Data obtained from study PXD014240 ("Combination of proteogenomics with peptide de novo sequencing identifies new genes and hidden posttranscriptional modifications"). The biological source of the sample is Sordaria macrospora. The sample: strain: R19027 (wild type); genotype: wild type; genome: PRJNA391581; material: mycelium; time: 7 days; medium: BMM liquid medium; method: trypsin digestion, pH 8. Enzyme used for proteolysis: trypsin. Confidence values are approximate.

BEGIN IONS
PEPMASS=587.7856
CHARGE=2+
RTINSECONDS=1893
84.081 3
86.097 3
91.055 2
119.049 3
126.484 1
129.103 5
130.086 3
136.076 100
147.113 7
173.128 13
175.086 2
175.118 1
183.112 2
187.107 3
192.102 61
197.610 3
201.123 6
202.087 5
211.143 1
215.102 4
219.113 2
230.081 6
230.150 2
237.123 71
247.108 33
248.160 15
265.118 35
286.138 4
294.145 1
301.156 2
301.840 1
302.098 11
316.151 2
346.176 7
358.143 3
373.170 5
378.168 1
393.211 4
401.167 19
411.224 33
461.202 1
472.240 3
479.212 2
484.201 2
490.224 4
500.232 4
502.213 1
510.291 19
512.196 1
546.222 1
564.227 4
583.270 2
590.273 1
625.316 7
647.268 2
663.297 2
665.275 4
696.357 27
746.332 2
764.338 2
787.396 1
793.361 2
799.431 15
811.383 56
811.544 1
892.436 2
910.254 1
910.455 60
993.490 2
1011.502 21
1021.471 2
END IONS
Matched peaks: 84.081 [immonium K-NH3]; 129.103 [y1-H2O]; 130.086 [y1-NH3]; 136.076 [immonium Y]; 147.113 [y1]; 173.128 [internal TV-CO]; 183.112 [internal TV-H2O]; 187.107 [internal VD-CO]; 201.123 [internal TV]; 215.102 [internal VD]; 230.150 [y2-H2O]; 237.123 [a2]; 247.108 [b2-H2O]; 248.160 [y2]; 265.118 [b2]; 286.138 [internal VDA]; 302.098 [internal DAD]; 316.151 [internal TVD]; 346.176 [b3-H2O]; 378.168 [internal DVY]; 393.211 [y3-H2O]; 401.167 [internal VDAD]; 411.224 [y3]; 461.202 [b4-H2O]; 479.212 [b4]; 510.291 [y4]; 625.316 [y5]; 647.268 [b6-H2O]; 665.275 [b6]; 696.357 [y6]; 746.332 [b7-H2O]; 764.338 [b7]; 793.361 [y7-H2O]; 811.383 [y7]; 892.436 [y8-H2O]; 910.455 [y8]; 993.490 [y9-H2O]; 1011.502 [y9]
Proposed peptide: YTVDADVYTK (very strong)
Precursor mass error: +1.1 ppm; Matched intensity: 80%; Taxon: Sordaria macrospora; Neutral mass: 1173.557 Da